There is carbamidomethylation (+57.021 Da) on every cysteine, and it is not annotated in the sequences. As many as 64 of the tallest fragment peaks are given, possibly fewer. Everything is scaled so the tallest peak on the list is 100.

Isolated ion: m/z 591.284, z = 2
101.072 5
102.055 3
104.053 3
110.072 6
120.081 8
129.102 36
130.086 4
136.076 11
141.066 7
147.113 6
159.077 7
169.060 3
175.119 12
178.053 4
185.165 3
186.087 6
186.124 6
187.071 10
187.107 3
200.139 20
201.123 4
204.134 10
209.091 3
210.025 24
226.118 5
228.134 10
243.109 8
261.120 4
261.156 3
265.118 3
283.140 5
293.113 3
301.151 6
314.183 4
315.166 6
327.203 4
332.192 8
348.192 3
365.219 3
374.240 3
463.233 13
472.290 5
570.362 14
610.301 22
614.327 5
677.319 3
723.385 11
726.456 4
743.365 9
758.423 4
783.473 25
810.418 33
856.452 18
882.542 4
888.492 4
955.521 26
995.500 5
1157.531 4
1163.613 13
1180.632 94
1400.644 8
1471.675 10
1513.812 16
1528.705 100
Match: ADGQSLFMQGK
Reliability: 99%
Modifications: none; Chemical formula: C50H80N14O17S; Theoretical neutral mass: 1180.5547 Da; Matched intensity: 28%; Protein: SCP2 sterol transfer family protein (ACA1_237890, L8GM48); Location: 200-210
Peak labels: y1+ 147.113, y2+ 204.134, y3+ 332.192, y4+ 463.233, y5+ 610.301, y6+ 723.385, y7+ 810.418, y9+ 995.500, b2+ 187.071, y1-H2O+ 129.102, y1-NH3+ 130.086, y2-H2O+ 186.124, y2-NH3+ 187.107, y3-H2O+ 314.183, y3-NH3+ 315.166, b2-H2O+ 169.060, a2+ 159.077, int. SLF 348.192, Imm-Q 101.072, Imm-M 104.053, Imm-F 120.081
Another precursor seems to contribute: NIVIENPEVR, 2+, precursor 591.83. Ions: y1+ 175.119, b2+ 228.134, b3+ 327.203, y5+ 614.327, y6+ 743.365, y7+ 856.452, y8+ 955.521

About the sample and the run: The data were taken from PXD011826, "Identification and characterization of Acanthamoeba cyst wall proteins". The sample was taken from Acanthamoeba castellanii str. Neff. Sample conditions: strain: Neff; material: purified mature cyst walls. Peptides were produced with trypsin as the protease.